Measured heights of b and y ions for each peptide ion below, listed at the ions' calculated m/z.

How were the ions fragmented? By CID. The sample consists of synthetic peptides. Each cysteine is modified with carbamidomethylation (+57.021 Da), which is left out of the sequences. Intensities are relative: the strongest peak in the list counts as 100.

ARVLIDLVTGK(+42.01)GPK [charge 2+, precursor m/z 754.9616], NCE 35
  [228.146, 2%] = b2
  [244.166, 4%] = y2
  [301.187, 16%] = y3
  [327.214, 2%] = b3
  [440.298, 4%] = b4
  [440.784, 1%] = b8++
  [471.293, 7%] = y4
  [528.314, 17%] = y5
  [553.382, 11%] = b5
  [604.872, 1%] = b11++
  [629.362, 29%] = y6
  [633.382, 2%] = b12++
  [641.392, 3%] = y12++
  [668.409, 100%] = b6
  [681.909, 2%] = b13++
  [719.443, 3%] = y13++
  [728.430, 14%] = y7
  [781.493, 12%] = b7
  [841.514, 92%] = y8
  [880.561, 27%] = b8
  [956.541, 25%] = y9
  [981.609, 11%] = b9
  [1038.631, 8%] = b10
  [1069.625, 13%] = y10
  [1182.709, 8%] = y11
  [1208.736, 34%] = b11
  [1265.758, 32%] = b12
  [1281.778, 12%] = y12

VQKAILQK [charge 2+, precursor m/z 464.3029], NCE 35
  [147.113, 5%] = y1
  [228.134, 31%] = b2
  [275.171, 4%] = y2
  [350.739, 8%] = y6++
  [356.229, 5%] = b3
  [388.255, 14%] = y3
  [391.250, 2%] = b7++
  [414.769, 11%] = y7++
  [427.266, 10%] = b4
  [501.340, 13%] = y4
  [540.350, 8%] = b5
  [572.377, 51%] = y5
  [653.434, 7%] = b6
  [700.472, 100%] = y6
  [781.493, 10%] = b7
  [828.530, 3%] = y7

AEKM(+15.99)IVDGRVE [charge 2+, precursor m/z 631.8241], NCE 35
  [329.182, 8%] = b3
  [394.219, 4%] = y7++
  [403.230, 2%] = y3
  [460.251, 94%] = y4
  [467.737, 2%] = y8++
  [476.217, 12%] = b4
  [508.763, 22%] = b9++
  [531.784, 100%] = y9++
  [558.298, 73%] = b10++
  [575.278, 41%] = y5
  [589.301, 22%] = b5
  [596.306, 6%] = y10++
  [674.347, 55%] = y6
  [688.370, 16%] = b6
  [787.431, 55%] = y7
  [803.397, 47%] = b7
  [860.418, 2%] = b8
  [934.466, 55%] = y8
  [1016.519, 4%] = b9
  [1062.561, 4%] = y9
  [1115.588, 2%] = b10

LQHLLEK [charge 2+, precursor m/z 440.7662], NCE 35
  [147.113, 3%] = y1
  [242.150, 25%] = b2
  [251.665, 1%] = y4++
  [276.155, 4%] = y2
  [320.195, 10%] = y5++
  [379.209, 8%] = b3
  [384.224, 6%] = y6++
  [389.239, 9%] = y3
  [492.293, 5%] = b4
  [502.324, 12%] = y4
  [605.377, 8%] = b5
  [639.382, 100%] = y5
  [734.420, 13%] = b6
  [767.441, 4%] = y6

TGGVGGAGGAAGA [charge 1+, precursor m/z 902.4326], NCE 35
  [403.194, 7%] = y6
  [474.231, 7%] = y7
  [500.246, 18%] = b7
  [531.252, 23%] = y8
  [557.268, 2%] = b8
  [588.274, 50%] = y9
  [614.289, 5%] = b9
  [685.326, 45%] = b10
  [687.342, 11%] = y10
  [744.363, 48%] = y11
  [756.363, 100%] = b11
  [801.385, 16%] = y12
  [813.385, 30%] = b12